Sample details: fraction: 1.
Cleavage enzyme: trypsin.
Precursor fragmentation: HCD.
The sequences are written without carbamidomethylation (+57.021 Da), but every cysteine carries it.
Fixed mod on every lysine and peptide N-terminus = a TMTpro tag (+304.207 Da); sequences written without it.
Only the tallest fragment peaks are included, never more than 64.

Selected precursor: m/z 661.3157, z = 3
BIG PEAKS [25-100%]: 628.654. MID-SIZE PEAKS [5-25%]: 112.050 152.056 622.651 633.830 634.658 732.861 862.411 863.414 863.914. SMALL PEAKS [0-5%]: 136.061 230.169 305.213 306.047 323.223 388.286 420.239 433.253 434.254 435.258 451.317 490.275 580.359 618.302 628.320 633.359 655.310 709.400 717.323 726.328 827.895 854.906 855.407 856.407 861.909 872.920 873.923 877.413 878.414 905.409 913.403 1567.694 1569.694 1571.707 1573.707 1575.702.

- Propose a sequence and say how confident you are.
  - DES[+79.9663]GTENREEK 0.98

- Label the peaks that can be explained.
  628.65 = p-H3PO4^3+, 633.83 = y8^2+, 732.86 = y10-H3PO4^2+, 490.28 = y5^2+, 420.24 = b1, 451.32 = y1, 618.30 = b3-H3PO4, 905.41 = b6-H3PO4, 305.21 = whole tag, 709.40 = y3, 580.36 = y2, 655.31 = p-H2O^3+, 717.32 = y9^2+, 433.25 = y4^2+

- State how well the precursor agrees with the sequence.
  Computed m/z 661.3168, giving -1.7 ppm error.

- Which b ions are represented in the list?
  b1.